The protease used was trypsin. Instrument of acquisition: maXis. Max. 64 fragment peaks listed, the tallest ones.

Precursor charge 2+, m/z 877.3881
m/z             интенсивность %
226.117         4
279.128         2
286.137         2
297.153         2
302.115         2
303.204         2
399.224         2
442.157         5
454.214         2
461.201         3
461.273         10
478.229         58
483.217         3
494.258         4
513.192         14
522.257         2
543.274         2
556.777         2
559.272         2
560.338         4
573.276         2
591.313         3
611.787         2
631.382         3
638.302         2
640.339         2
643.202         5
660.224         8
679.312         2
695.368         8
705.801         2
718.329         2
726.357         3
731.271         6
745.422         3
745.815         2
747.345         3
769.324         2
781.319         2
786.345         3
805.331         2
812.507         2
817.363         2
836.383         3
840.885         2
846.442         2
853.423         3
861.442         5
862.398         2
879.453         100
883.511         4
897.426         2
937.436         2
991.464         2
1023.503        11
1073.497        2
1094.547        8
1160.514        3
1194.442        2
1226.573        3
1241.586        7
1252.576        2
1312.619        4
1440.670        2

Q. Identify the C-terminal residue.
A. Lysine [K].

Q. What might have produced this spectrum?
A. [-17.0265]-QSENAM[+15.9949]AYDNAVSAVGK [firm, 99%]

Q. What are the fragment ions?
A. 303.20 is y3; 461.27 is y5; 560.34 is y6; 631.38 is y7; 745.42 is y8; 1023.50 is y10; 1094.55 is y11; 1241.59 is y12; 1312.62 is y13; 442.16 is b4; 513.19 is b5; 660.22 is b6; 731.27 is b7; 1194.44 is b11; 643.20 is b6-NH3

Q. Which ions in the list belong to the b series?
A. b4, b5, b6, b7 and b11.

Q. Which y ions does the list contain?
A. y3, y5, y6, y7, y8, y10, y11, y12 and y13.

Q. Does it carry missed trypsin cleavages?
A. The peptide contains none.